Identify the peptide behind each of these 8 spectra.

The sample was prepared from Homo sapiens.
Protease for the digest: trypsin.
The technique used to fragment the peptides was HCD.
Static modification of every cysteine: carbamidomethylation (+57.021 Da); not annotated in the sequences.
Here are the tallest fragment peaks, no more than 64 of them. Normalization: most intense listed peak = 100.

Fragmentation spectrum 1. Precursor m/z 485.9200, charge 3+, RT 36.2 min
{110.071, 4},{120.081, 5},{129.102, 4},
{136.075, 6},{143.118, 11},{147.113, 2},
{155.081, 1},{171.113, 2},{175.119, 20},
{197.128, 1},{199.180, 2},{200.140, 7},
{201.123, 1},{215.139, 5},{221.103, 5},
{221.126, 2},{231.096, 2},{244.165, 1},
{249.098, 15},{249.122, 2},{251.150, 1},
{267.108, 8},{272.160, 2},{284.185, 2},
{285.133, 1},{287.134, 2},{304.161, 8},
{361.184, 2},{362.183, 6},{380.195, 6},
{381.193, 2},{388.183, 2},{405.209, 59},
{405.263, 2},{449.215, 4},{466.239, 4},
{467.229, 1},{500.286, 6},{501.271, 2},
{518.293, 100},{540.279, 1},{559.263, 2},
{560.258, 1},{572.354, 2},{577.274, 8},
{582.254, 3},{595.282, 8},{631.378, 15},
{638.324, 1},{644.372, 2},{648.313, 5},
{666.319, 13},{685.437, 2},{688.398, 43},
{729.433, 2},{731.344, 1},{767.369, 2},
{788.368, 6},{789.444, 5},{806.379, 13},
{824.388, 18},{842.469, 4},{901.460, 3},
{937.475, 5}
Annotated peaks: y1+ +R at 175.12 | y2+ +E at 304.16 | y3+ +T at 405.21 | y4+ +L at 518.29 | y5+ +I at 631.38 | y6+ +G at 688.40 | y7+ +T at 789.44 | b2+ +EH at 267.11 | b3+ +L at 380.20 | b4+ +S at 467.23 | b5+ +Q at 595.28 | b6+ +A at 666.32 | b7+ +T at 767.37 | b8+ +G at 824.39 | b9+ +I at 937.48 | y2-NH3+ at 287.13 | y3-NH3+ at 388.18 | y4-H2O+ at 500.29 | y4-NH3+ at 501.27 | y8-H2O+ at 842.47 | b2-H2O+ at 249.10 | b3-H2O+ at 362.18 | b4-H2O+ at 449.22 | b5-H2O+ at 577.27 | b6-H2O+ at 648.31 | b8-H2O+ at 806.38 | a6+ at 638.32 | int(GI-CO) at 143.12 | int(GI) at 171.11 | int(LT-H2O) at 197.13 | int(LS) at 201.12 | int(LT) at 215.14 | int(TE) at 231.10 | int(HL) at 251.15 | int(TGI) at 272.16 | int(HLSQ) at 466.24 | imm H at 110.07
Peptide call: EHLSQATGILTER as its M+1 isotope
Est. probability: 90%
Protein match: Lysozyme g-like protein 2 (LYG2, Q86SG7) | Position in protein: 143-155 | Species: Homo sapiens

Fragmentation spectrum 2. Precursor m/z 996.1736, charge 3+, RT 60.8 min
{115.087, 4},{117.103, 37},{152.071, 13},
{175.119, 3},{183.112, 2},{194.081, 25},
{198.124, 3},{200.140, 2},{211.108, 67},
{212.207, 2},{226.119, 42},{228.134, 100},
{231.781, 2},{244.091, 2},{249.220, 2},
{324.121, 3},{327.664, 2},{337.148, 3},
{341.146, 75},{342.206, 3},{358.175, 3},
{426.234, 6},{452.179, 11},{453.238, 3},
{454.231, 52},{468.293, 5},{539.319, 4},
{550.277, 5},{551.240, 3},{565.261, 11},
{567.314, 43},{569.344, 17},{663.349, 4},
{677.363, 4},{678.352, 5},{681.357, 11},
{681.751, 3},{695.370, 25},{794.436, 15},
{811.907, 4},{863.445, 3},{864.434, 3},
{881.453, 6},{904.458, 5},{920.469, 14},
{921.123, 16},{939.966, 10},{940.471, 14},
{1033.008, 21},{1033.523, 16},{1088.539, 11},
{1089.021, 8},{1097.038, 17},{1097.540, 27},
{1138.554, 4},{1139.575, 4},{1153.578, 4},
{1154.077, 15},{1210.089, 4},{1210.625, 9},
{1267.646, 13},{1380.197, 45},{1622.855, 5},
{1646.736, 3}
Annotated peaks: y1+ +R at 175.12 | y4+ +PPV at 468.29 | y5+ +T at 569.34 | y16++ at 904.46 | y17++ +A at 939.97 | y18++ +W at 1033.01 | y19++ +Q at 1097.04 | y20++ +I at 1153.58 | y22++ +DL at 1267.65 | y24++ +PQ at 1380.20 | y24+++ at 920.47 | b2+ +VQ at 228.13 | b4+ +PQ at 453.24 | b6+ +DL at 681.36 | b7+ +I at 794.44 | y19-NH3++ at 1088.54 | b2-NH3+ at 211.11 | b5-NH3+ at 551.24 | b6-H2O+ at 663.35 | a2+ at 200.14 | int(PQD) at 341.15 | int(PQDL) at 454.23 | int(PQDLI) at 567.31 | int(PQDLIQ) at 695.37 | y17++ iso1 at 940.47 | y19++ iso1 at 1097.54
Peptide call: VQPQDLIQWAADYFEALSRGETPPVR
Est. probability: 90%
Precursor mass error: +0.2 ppm | Protein match: Ropporin-1A (ROPN1, Q9HAT0) | Position in protein: 28-53 | Species: Homo sapiens

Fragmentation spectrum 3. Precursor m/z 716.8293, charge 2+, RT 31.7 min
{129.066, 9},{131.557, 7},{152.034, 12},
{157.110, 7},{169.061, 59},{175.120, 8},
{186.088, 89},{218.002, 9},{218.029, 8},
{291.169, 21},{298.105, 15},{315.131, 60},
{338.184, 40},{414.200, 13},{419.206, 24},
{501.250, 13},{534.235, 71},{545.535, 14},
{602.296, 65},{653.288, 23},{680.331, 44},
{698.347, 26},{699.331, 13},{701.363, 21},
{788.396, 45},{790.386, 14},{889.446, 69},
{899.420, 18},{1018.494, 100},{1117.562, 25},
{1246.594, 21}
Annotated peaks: y1+ +R at 175.12 | y2+ +Y at 338.18 | y3+ +Y at 501.25 | y4+ +T at 602.30 | y5+ +V at 701.36 | y6+ +S at 788.40 | y7+ +T at 889.45 | y8+ +E at 1018.49 | y9+ +V at 1117.56 | y10+ +E at 1246.59 | b2+ +GQ at 186.09 | b3+ +E at 315.13 | b4+ +V at 414.20 | y1-H2O+ at 157.11 | b2-NH3+ at 169.06 | b3-NH3+ at 298.11
Peptide call: GQEVETSVTYYR as its M+1 isotope
Est. probability: 90%
Protein match: Cytochrome b5 type B (CYB5B, O43169) | Position in protein: 17-28 | Species: Homo sapiens

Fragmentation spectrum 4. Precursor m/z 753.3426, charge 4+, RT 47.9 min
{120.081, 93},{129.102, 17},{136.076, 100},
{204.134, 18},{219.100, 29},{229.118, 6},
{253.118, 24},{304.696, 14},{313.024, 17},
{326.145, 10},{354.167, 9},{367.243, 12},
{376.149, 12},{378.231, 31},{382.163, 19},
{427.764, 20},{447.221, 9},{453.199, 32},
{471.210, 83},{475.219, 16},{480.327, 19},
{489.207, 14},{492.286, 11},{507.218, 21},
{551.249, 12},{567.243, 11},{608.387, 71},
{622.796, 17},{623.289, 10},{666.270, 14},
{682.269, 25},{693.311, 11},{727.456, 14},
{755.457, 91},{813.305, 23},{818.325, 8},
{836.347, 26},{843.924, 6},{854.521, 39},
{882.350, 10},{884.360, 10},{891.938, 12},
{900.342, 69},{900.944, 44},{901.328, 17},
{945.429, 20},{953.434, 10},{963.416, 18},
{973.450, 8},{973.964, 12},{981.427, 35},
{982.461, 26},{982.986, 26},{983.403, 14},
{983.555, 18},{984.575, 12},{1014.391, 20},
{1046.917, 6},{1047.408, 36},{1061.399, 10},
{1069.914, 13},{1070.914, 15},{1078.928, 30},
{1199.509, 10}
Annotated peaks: y2+ +GK at 204.13 | y5+ +SM[Oxidation]E at 567.24 | y6+ +D at 682.27 | y7+ +M at 813.31 | y8+ +S at 900.34 | y9+ +F at 1047.41 | y18++ at 1014.39 | y19++ +E at 1078.93 | b3+ +RPI at 367.24 | b4+ +I at 480.33 | b5+ +Q at 608.39 | b5++ at 304.70 | b6+ +F at 755.46 | b6++ at 378.23 | b7+ +V at 854.52 | b7++ at 427.76 | b8+ +E at 983.56 | b8++ at 492.29 | b15++ at 843.92 | b16++ +N at 900.94 | y1-H2O+ at 129.10 | y8-CH4SO+ at 836.35 | y19-CH4SO++ at 1046.92 | y19-H2O++ at 1069.91 | b16-H2O++ at 891.94 | b17-NH3++ at 973.96 | a6+ at 727.46 | int(VE) at 229.12 | imm F at 120.08 | imm Y at 136.08
Peptide call: RPIIQFVESGDDKNSNYFSMDSM[Oxidation]EGK
Est. probability: 85%
Other candidates: RPIIQFVESGDDKNSNYFSM[Oxidation]DSMEGK (15%)
The site of the modification is ambiguous.
Precursor mass error: -2.4 ppm | Protein match: Tripartite motif-containing protein 29 (TRIM29, Q14134) | Position in protein: 77-102 | Species: Homo sapiens

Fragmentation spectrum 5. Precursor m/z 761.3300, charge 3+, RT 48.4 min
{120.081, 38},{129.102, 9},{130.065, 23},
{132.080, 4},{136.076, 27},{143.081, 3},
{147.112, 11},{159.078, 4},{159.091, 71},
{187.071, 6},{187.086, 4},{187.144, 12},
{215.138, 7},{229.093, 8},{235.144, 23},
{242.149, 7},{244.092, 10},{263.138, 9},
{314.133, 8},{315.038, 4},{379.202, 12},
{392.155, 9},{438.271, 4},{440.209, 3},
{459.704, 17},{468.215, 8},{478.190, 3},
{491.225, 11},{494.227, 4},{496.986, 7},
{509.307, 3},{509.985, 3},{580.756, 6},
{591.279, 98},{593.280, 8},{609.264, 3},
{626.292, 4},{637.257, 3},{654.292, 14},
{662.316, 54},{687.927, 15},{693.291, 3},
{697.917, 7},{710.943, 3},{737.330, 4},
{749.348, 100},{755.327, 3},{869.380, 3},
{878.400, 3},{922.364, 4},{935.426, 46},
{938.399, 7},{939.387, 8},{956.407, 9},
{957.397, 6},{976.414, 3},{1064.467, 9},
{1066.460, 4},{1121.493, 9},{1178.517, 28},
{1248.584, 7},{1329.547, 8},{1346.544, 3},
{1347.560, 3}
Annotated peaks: y1+ +K at 147.11 | y3+ +TM at 379.20 | y4+ +D at 494.23 | y5+ +P at 591.28 | y6+ +A at 662.32 | y7+ +S at 749.35 | y8+ +W at 935.43 | y8++ at 468.22 | y9+ +E at 1064.47 | y10+ +G at 1121.49 | y11+ +G at 1178.52 | b2+ +YV at 263.14 | b4+ +NN at 491.23 | b5+ +Y at 654.29 | b6+ +T at 755.33 | b7+ +N at 869.38 | b8+ +S at 956.41 | b12+ at 1346.54 | y1-H2O+ at 129.10 | y8-NH3++ at 459.70 | y11-H2O++ at 580.76 | b5-NH3+ at 637.26 | b6-H2O+ at 737.33 | b8-H2O+ at 938.40 | b8-NH3+ at 939.39 | b12-NH3+ at 1329.55 | a2+ at 235.14 | a5+ at 626.29 | int(GE) at 187.07 | int(NN) at 229.09 | int(GGE) at 244.09 | int(PDT) at 314.13 | int(NNY) at 392.16 | imm F at 120.08 | imm Y at 136.08 | imm W at 159.09
Peptide call: YVNNYTNSFGGEWSAPDTMK as its M+1 isotope
Est. probability: 90%
Protein match: Tripartite motif-containing protein 29 (TRIM29, Q14134) | Position in protein: 450-469 | Species: Homo sapiens

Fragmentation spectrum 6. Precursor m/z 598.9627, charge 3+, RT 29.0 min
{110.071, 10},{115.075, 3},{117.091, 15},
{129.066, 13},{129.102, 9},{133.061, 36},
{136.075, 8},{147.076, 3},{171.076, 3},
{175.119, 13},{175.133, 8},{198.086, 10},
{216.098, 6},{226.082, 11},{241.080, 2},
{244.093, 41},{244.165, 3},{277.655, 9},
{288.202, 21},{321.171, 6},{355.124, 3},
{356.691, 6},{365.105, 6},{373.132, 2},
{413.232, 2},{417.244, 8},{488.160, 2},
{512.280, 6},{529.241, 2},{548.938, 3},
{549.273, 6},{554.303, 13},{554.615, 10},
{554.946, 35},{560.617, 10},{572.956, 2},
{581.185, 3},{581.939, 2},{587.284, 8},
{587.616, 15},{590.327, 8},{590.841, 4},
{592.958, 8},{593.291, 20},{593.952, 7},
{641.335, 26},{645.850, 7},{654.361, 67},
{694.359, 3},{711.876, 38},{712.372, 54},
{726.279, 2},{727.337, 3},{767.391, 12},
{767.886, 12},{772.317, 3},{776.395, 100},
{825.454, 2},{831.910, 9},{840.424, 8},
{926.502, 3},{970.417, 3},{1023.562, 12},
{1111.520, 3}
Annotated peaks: y1+ +R at 175.12 | y2+ +L at 288.20 | y3+ +E at 417.24 | y4+ +H at 554.30 | y4++ at 277.66 | y5+ +S at 641.34 | y5++ at 321.17 | y6+ +A at 712.37 | y6++ at 356.69 | y7+ +I at 825.45 | y7++ at 413.23 | y8+ +T at 926.50 | y9+ +P at 1023.56 | y9++ at 512.28 | y10++ +R at 590.33 | y11++ +Q at 654.36 | y12++ +D at 711.88 | y13++ +E at 776.40 | y14++ +Q at 840.42 | y14+++ at 560.62 | b2+ +N[Deamidated]Q at 244.09 | b3+ +E at 373.13 | b4+ +D at 488.16 | b6+ +QR at 772.32 | b8+ +PT at 970.42 | y6-H2O+ at 694.36 | y11-NH3++ at 645.85 | y13-H2O++ at 767.39 | y13-NH3++ at 767.89 | y14-NH3++ at 831.91 | b2-H2O+ at 226.08 | b3-H2O+ at 355.12 | a2+ at 216.10 | precursor-H2O+++ at 592.96 | precursor-NH3+++ at 593.29 | imm H at 110.07
Peptide call: N[Deamidated]QEDQRPTIASHELR
Est. probability: 95%
Other candidates: NQ[Deamidated]EDQRPTIASHELR (5%)
The site of the modification is ambiguous.
Precursor mass error: +0.4 ppm | Protein match: Regulator of G-protein signaling 20 (RGS20, O76081) | Position in protein: 225-239 | Species: Homo sapiens

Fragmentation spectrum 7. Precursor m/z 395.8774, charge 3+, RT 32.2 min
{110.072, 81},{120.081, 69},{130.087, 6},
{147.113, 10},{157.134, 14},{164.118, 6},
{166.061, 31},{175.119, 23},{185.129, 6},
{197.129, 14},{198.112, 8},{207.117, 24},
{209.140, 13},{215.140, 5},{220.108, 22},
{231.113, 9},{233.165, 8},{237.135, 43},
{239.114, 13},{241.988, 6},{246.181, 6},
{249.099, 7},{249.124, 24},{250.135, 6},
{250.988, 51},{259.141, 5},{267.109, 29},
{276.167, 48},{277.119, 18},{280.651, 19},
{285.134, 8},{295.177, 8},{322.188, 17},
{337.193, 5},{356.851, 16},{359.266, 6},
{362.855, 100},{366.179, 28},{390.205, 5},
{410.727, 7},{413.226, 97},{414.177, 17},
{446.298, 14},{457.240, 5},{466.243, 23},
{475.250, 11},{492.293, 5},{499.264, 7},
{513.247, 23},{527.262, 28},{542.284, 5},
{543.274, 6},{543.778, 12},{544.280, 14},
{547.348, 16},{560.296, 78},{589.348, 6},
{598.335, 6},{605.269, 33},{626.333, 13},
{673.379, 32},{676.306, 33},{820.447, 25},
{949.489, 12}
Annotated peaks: y1+ +R at 175.12 | y2+ +T at 276.17 | y3+ +H at 413.23 | y3++ at 207.12 | y4+ +F at 560.30 | y4++ at 280.65 | y5+ +I at 673.38 | y5++ at 337.19 | y6+ +F at 820.45 | y6++ at 410.73 | y7+ +E at 949.49 | y7++ at 475.25 | y8++ +H at 543.78 | y8+++ at 362.86 | b2+ +VH at 237.14 | b3+ +E at 366.18 | b4+ +F at 513.25 | b5+ +I at 626.33 | y2-NH3+ at 259.14 | y3-H2O++ at 198.11 | y4-H2O+ at 542.28 | y4-NH3+ at 543.27 | y7-H2O++ at 466.24 | a2+ at 209.14 | a5+ at 598.34 | precursor-NH3+++ at 390.21 | int(HT) at 239.11 | int(HE-H2O) at 249.10 | int(EF-CO) at 249.12 | int(HE) at 267.11 | int(EF) at 277.12 | int(FH) at 285.13 | int(HEF) at 414.18 | int(IFHT) at 499.26 | int(HEFI) at 527.26 | imm H at 110.07 | imm F at 120.08 | y8++ iso1 at 544.28
Peptide call: VHEFIFHTR
Est. probability: 99%
Precursor mass error: +1.1 ppm | Protein match: 1-phosphatidylinositol 4,5-bisphosphate phosphodiesterase zeta-1 (PLCZ1, Q86YW0) | Position in protein: 392-400 | Species: Homo sapiens

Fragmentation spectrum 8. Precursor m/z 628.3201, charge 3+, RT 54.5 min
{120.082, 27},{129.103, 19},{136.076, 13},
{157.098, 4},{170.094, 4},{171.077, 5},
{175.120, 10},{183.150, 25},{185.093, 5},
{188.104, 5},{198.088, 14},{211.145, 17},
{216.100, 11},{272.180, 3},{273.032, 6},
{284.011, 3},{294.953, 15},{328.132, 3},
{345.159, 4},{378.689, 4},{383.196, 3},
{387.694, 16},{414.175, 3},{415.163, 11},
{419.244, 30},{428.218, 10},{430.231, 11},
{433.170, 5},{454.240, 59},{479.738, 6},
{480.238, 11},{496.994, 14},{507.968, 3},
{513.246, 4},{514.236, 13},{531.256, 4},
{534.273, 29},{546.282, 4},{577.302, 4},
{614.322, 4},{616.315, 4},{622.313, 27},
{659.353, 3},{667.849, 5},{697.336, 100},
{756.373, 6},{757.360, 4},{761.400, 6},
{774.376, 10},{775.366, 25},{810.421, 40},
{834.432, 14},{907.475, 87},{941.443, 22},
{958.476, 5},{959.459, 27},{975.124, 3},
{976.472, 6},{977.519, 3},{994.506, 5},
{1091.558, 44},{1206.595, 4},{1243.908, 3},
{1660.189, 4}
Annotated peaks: y1+ +R at 175.12 | y3+ +ML at 419.24 | y4+ +D at 534.27 | y5+ +Y at 697.34 | y6+ +L at 810.42 | y7+ +P at 907.48 | y7++ at 454.24 | y8+ +S at 994.51 | y9+ +P at 1091.56 | y9++ at 546.28 | y10+ +D at 1206.60 | y11++ +K at 667.85 | y14++ +FSV at 834.43 | b2+ +QS at 216.10 | b9+ at 976.47 | b2-H2O+ at 198.09 | b3-H2O+ at 345.16 | b4-NH3+ at 433.17 | b5-H2O+ at 531.26 | b6-H2O+ at 659.35 | b7-H2O+ at 774.38 | b7-NH3+ at 775.37 | b7-H2O++ at 387.69 | b9-H2O+ at 958.48 | b9-NH3+ at 959.46 | b9-H2O++ at 479.74 | a2+ at 188.10 | precursor-H2O+++ at 622.31 | int(PS-CO) at 157.10 | int(PL-CO) at 183.15 | int(PS) at 185.09 | int(PL) at 211.15 | int(KDPS) at 428.22 | int(SVKD) at 430.23 | imm F at 120.08 | imm Y at 136.08
Peptide call: QSFSVKDPSPLYDMLR
Est. probability: 99%
Precursor mass error: +4.8 ppm | Protein match: Protein Mdm4 (MDM4, O15151) | Position in protein: 88-103 | Species: Homo sapiens